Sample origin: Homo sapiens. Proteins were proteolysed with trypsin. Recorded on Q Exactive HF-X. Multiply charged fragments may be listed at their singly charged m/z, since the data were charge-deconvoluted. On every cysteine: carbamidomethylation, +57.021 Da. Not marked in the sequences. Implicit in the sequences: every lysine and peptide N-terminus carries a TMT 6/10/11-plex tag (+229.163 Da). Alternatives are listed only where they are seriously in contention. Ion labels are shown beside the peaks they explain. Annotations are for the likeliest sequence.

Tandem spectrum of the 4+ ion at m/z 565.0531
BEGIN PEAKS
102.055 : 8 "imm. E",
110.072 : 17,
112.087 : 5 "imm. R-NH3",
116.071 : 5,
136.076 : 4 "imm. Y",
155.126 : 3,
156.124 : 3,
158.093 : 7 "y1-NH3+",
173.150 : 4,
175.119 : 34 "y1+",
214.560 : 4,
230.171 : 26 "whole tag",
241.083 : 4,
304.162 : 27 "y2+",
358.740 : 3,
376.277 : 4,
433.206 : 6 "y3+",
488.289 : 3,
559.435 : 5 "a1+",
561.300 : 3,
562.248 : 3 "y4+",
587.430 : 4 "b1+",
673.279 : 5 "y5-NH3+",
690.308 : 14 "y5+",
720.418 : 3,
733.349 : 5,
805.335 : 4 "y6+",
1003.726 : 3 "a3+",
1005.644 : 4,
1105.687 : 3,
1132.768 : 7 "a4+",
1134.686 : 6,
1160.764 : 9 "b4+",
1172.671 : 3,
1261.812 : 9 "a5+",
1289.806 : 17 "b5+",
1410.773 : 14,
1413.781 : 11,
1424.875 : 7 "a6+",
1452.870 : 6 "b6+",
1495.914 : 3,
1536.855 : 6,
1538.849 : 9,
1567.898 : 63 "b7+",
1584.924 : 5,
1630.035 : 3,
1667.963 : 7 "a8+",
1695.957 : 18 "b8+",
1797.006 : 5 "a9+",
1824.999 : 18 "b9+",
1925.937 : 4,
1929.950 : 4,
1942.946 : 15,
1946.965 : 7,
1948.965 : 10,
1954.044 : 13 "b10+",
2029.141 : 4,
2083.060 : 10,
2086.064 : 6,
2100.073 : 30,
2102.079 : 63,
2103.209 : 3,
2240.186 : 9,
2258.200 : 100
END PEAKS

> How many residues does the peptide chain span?
The peptide is 12 residues long.

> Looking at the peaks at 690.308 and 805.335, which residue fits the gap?
The gap amounts to 115.027; the matching residue is aspartate (D) at residue mass 115.027.

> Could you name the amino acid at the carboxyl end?
Arginine, R.

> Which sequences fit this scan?
KSKEEYDQEEER
P(correct): 99%

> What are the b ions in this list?
b1, b4, b5, b6, b7, b8, b9 and b10.

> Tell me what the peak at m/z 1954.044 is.
The peak at m/z 1954.044 is b10+: the first 10 residues (KSKEEYDQEE), charge 1+.

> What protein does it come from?
Cilia- and flagella-associated protein 36 (CFAP36, Q96G28), residues 163 to 174.

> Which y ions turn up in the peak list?
y1, y2, y3, y4, y5 and y6.